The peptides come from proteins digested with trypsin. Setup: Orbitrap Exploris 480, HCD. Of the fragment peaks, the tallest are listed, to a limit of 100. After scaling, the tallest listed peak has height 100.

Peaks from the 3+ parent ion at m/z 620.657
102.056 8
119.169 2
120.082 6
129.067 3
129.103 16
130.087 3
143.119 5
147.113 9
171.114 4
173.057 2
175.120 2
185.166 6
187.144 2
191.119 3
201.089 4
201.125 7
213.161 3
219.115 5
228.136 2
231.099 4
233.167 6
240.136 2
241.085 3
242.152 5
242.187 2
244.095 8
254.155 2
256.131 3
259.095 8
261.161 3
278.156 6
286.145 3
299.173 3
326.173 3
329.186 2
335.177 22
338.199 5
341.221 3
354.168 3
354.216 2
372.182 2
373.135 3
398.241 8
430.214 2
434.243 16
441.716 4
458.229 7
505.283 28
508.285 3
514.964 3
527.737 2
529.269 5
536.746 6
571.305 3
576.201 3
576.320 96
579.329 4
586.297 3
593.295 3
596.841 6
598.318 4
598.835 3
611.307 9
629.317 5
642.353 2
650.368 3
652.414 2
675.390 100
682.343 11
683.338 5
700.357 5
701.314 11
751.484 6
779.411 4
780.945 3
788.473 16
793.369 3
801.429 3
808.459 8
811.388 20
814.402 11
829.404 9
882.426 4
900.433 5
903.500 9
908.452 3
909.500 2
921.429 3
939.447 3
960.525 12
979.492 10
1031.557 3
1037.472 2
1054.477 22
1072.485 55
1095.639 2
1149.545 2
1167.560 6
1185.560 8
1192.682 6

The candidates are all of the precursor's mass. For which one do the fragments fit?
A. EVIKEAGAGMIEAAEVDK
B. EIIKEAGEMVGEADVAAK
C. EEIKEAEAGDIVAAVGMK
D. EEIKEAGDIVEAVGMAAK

Candidate C: EEIKEAEAGDIVAAVGMK. Counting the matched b and y ions gives 1 for A, 1 for B, 23 for C and 7 for D.

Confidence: 99%
Ion assignments:
102.056 → a1
129.067 → AG internal
129.103 → y1-18
130.087 → y1-17
143.119 → VA-28 internal
147.113 → y1
171.114 → VA internal
173.057 → GD internal
185.166 → IV-28 internal
201.089 → EA internal
213.161 → IV internal
228.136 → AVG internal
231.099 → a2
241.085 → b2-18
242.152 → VAA internal
242.187 → IK internal
244.095 → AGD internal
259.095 → b2
278.156 → y2
299.173 → AAVG internal
329.186 → KEA internal
335.177 → y3
338.199 → y7^2+
341.221 → VAAV internal
354.168 → b3-18
372.182 → b3
373.135 → EAGD internal
434.243 → y4
441.716 → b8-18^2+
458.229 → KEAE internal
505.283 → y5
527.737 → b10-18^2+
536.746 → b10^2+
576.320 → y6
593.295 → b11^2+
611.307 → b5-18
629.317 → b5
675.390 → y7
682.343 → b6-18
683.338 → b6-17
700.357 → b6
788.473 → y8
801.429 → y16^2+
811.388 → b7-18
829.404 → b7
882.426 → b8-18
900.433 → b8
903.500 → y9
939.447 → b9-18
960.525 → y10
1031.557 → y11
1054.477 → b10-18
1072.485 → b10
1167.560 → b11-18
1185.560 → b11
Probable second peptide in the scan: LFAEEAAGLYR/2 at m/z 620.33, with y1 175.120, b2 261.161, y5 579.329, y6 650.368, y7 779.411, y8 908.452, y9 979.492